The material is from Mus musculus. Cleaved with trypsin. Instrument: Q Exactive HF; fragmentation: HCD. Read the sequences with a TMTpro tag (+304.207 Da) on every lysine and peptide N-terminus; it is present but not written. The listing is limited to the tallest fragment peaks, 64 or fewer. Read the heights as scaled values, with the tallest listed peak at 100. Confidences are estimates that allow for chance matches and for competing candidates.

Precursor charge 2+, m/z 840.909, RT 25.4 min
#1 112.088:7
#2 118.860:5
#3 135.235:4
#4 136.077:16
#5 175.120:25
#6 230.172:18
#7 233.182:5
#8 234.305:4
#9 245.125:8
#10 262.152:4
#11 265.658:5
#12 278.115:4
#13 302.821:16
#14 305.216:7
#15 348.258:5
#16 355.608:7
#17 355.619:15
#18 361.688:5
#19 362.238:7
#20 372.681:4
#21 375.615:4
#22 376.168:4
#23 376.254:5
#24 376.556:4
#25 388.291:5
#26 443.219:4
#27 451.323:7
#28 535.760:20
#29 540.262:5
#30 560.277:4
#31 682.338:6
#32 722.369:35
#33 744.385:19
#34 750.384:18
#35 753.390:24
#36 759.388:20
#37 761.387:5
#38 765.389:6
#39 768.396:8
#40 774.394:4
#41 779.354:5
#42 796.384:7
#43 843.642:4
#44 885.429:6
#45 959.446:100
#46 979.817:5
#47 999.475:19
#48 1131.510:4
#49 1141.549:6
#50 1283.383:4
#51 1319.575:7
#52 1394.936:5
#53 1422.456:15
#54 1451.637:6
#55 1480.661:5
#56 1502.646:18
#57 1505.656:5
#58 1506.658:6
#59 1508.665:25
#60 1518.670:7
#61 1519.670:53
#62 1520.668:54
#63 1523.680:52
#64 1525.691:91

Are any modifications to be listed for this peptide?
No, nothing to report.

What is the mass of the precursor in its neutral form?
With 1.00728 as the proton mass, (m/z − 1.00728) × 2 = 1679.803 Da.

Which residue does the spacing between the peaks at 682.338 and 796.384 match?
The gap is 114.046, which matches asparagine (N), residue mass 114.043.

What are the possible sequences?
#1 GGSTDYNAAFMSR (confident, 99%)

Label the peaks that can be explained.
| m/z | ion |
|---|---|
| 112.09 | Imm-R-NH3 |
| 136.08 | Imm-Y |
| 175.12 | y1 |
| 245.13 | y2-NH3 |
| 262.15 | y2 |
| 305.22 | tag ion |
| 362.24 | b1 |
| 376.17 | y3-NH3 |
| 540.26 | y4 |
| 682.34 | y6 |
| 722.37 | b5 |
| 779.35 | y7-NH3 |
| 796.38 | y7 |
| 885.43 | b6 |
| 959.45 | y8 |
| 999.48 | b7 |
| 1141.55 | b9 |
| 1319.58 | y12 |

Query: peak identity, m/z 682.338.
The ion y6 gives the peak at m/z 682.338; it corresponds to the last 6 residues (AAFMSR), charge 1+.